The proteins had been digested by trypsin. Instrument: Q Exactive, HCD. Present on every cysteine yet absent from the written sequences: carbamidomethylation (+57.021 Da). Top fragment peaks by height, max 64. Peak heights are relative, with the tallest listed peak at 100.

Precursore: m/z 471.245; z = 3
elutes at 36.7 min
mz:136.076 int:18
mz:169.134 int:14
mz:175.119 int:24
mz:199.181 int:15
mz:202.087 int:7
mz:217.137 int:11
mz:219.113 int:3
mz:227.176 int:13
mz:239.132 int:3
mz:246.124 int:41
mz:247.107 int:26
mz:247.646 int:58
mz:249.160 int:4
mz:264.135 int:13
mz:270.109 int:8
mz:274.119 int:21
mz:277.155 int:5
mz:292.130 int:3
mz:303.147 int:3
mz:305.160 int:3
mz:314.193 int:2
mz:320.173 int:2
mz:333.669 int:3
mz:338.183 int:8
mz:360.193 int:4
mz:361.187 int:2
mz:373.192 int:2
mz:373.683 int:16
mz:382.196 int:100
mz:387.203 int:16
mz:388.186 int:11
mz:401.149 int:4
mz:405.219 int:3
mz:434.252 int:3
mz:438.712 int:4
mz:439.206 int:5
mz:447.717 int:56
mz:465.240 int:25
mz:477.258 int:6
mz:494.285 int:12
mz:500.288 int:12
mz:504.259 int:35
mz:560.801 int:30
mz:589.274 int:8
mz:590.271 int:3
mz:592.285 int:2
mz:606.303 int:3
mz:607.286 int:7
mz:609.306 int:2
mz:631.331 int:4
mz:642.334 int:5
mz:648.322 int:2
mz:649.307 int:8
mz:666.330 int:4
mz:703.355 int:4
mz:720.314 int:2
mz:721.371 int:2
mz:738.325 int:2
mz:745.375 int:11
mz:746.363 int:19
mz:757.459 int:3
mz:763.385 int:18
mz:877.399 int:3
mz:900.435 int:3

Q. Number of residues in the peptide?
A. Number of residues: 11.

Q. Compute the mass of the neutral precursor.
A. That works out to 1410.713 Da: (m/z − 1.00728) × 3.

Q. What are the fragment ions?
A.
  175.119 y1 +R
  494.285 y3 +YR
  247.646 y3++
  609.306 y4 +D
  305.160 y4++
  666.330 y5 +G
  333.669 y5++
  763.385 y6 +P
  382.196 y6++
  447.717 y7++ +M
  504.259 y8++ +L
  560.801 y9++ +L
  642.334 y10++ +Y
  292.130 b2 +QY
  314.193 y2-NH3
  477.258 y3-NH3
  239.132 y3-NH3++
  592.285 y4-NH3
  648.322 y5-H2O
  649.307 y5-NH3
  745.375 y6-H2O
  746.363 y6-NH3
  373.192 y6-H2O++
  373.683 y6-NH3++
  877.399 y7-NH3
  438.712 y7-H2O++
  439.206 y7-NH3++
  274.119 b2-H2O
  387.203 b3-H2O
  388.186 b3-NH3
  500.288 b4-H2O
  631.331 b5-H2O
  900.435 b8-H2O
  264.135 a2
  465.240 p-H2O+++
  199.181 int(LL-CO)
  227.176 int(LL)
  249.160 int(YL-CO)
  270.109 int(PGD)
  277.155 int(YL)
  320.173 int(YR)
  401.149 int(MPGD)
  589.274 int(PGDYR)
  136.076 imm. Y

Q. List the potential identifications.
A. QYLLMPGDYRR
Est. probability: 99%

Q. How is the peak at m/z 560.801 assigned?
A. m/z 560.801 is due to y9++, that is, the last 9 residues (LLMPGDYRR), charge 2+.

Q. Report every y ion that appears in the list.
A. y1, y3, y4, y5, y6, y7, y8, y9 and y10.

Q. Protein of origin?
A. Gamma-crystallin D (CRYGD, P07320), residues 143 to 153.

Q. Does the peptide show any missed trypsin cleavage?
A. Missed cleavages: 1; C-terminal to R10.